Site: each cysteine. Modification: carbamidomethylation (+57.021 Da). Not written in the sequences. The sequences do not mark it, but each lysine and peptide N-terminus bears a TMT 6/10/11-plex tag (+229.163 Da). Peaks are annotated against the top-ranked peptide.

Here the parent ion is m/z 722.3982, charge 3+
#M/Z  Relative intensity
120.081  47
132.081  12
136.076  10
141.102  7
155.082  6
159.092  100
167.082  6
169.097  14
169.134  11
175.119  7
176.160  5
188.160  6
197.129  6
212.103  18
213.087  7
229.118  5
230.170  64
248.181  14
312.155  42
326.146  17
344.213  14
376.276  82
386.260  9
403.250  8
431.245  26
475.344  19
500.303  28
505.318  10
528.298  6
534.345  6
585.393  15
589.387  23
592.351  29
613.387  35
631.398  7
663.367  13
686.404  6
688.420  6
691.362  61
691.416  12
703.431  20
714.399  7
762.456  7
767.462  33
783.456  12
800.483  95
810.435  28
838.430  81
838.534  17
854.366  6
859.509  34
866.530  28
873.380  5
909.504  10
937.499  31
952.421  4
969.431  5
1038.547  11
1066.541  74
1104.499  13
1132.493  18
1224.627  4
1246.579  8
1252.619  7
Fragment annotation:
376.28 → y1 +K
475.34 → y2 +V
589.39 → y3 +N
703.43 → y4 +N
800.48 → y5 +P
344.21 → b1 +N
431.25 → b2 +S
528.30 → b3 +P
691.36 → b4 +Y
838.43 → b5 +F
937.50 → b6 +V
1066.54 → b7 +E
1252.62 → b8 +W
686.40 → y4-NH3
783.46 → y5-NH3
810.44 → y11-H2O++
403.25 → a2
500.30 → a3
663.37 → a4
909.50 → a6
1038.55 → a7
1224.63 → a8
212.10 → int. PN
229.12 → int. VE
326.15 → int. PNN
120.08 → Imm-F
136.08 → Imm-Y
159.09 → Imm-W
230.17 → tag ion
Best match: NSPYFVEWIPNNVK (secure, 99%)
Mods: only the fixed ones; Molecular formula: C97[13C]8H155N21[15N]2O26; Calculated mass: 2164.1723 Da; Precursor error: +0.2 ppm; Measured neutral mass: 2164.173 Da; Residues the ladder does not order: none

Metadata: Experimental condition: organism: Eulimnogammarus verrucosus; material: whole body; mixed conditions: heat shock (24.6 °C, 24 h), control 6 °C before and after exposition, pooled reference. For digestion, trypsin was used. Mass spectrometer: Q Exactive. The peak lists were processed by MaxQuant, which moves fragments of known charge to their 1+ m/z.